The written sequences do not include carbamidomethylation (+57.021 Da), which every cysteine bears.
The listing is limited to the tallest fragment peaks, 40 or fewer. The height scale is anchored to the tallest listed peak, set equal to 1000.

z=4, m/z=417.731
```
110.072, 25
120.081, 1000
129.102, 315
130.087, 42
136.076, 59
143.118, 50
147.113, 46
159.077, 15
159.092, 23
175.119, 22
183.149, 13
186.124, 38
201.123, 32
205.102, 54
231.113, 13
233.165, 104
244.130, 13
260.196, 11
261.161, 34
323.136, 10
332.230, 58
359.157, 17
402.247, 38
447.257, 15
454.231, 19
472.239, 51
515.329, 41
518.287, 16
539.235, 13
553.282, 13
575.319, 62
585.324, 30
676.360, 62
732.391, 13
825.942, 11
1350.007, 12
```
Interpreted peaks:
147.113  y1
332.230  y3
447.257  y4
518.287  y5
575.319  y6
676.360  y7
261.161  b2
732.391  b6
129.102  y1-H2O
130.087  y1-NH3
233.165  a2
159.077  int(TG)
186.124  int(GK)
244.130  int(DK)
359.157  int(DDK)
472.239  int(LDDK)
120.081  imm(F)
Leading candidate: FLDDKIIFTGADGKK (0.99)
Chemical formula: C77H122N18O23; Source protein: Peptidase S9 prolyl oligopeptidase (TPE_0725, S6A342); Neutral mass: 1666.895 Da; Stretches of unproven order: F1-L2, D3-I6, I7-F8, G13-K14

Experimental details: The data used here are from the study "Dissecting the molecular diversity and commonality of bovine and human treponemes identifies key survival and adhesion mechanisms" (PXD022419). Sample conditions: organism: Treponema pedis; material: cell pellet. enzyme=trypsin. Which instrument? Q Exactive.